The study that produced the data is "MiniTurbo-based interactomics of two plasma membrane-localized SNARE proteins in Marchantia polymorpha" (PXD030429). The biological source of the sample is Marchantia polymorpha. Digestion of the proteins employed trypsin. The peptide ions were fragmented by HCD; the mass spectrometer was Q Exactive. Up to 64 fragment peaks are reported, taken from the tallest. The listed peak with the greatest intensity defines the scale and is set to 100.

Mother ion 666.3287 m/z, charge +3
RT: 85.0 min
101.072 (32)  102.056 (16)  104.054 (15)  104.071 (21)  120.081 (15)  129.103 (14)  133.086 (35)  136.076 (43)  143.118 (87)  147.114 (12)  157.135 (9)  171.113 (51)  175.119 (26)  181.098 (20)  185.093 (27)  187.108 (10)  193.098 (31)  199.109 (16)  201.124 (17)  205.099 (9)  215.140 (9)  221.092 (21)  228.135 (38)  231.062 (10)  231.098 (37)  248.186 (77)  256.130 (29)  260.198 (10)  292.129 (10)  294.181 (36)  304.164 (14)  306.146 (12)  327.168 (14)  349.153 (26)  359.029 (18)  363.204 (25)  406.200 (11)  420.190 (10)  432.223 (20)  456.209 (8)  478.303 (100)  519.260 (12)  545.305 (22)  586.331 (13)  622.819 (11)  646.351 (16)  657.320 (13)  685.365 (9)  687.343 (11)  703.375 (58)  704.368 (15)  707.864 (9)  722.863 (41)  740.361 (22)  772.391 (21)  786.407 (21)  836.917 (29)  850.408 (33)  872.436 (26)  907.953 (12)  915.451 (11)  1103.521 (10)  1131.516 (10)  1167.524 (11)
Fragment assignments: 175.119: y1+ +R, 304.164: y2+ +E, 432.223: y3+ +Q, 545.305: y4+ +L, 646.351: y5+ +T, 703.375: y6+ +G, 850.408: y7+ +M[Oxidation], 1167.524: y10+ +STE, 171.113: b2+ +AV, 228.135: b3+ +G, 519.260: b5+ +YQ, 685.365: y6-H2O+, 786.407: y7-CH4SO+, 915.451: y8-CH4SO+, 143.118: a2+, 327.168: int QPT, 349.153: int GYQ, 101.072: Imm-Q, 102.056: Imm-E, 104.054: Imm-M, 136.076: Imm-Y
Best match: AVGYQPTLSTEM[Oxidation]GTLQER [99%]
Modifications: oxidation on M12 | Precursor error: +3.6 ppm | Intensity explained: 39% | Backbone bonds with an ion: 11 of 17 | From protein: ATP synthase subunit beta, chloroplastic (atpB, P06284) | Position in protein: 293-310 | Taxon: Marchantia polymorpha | Order not shown by the fragments: A1-V2, Y4-Q5, P6-L8, S9-E11